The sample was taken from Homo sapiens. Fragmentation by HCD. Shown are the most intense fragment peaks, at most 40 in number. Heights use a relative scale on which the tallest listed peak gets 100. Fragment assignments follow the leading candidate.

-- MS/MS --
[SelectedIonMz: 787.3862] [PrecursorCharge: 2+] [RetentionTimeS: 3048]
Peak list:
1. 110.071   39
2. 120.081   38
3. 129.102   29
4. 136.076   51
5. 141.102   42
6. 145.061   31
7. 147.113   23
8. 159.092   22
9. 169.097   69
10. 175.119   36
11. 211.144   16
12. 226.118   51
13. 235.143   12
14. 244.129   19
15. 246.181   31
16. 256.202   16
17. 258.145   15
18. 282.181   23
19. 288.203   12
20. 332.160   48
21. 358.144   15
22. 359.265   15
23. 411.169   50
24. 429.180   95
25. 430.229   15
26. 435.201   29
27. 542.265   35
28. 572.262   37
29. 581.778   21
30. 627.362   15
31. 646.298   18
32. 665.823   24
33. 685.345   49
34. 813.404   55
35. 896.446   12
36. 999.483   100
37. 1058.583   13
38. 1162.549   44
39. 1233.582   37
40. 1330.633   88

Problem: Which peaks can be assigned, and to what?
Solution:
y1 +R	175.119
y3 +ME	435.201
y4 +H	572.262
y5 +I	685.345
y6 +Q	813.404
y7 +W	999.483
y8 +Y	1162.549
y8^2	581.778
y9 +A	1233.582
y10 +P	1330.633
y10^2	665.823
b1 +[+43.0058]-T	145.061
b2 +V	244.129
b2-H2O	226.118
internal PA-CO	141.102
internal PA	169.097
internal PAY	332.160
internal PAYWQ	646.298
imm(H)	110.071
imm(Y)	136.076
imm(W)	159.092

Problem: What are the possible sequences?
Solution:
1) [+43.0058]-TVPAYWQIHMER (confidence 99%)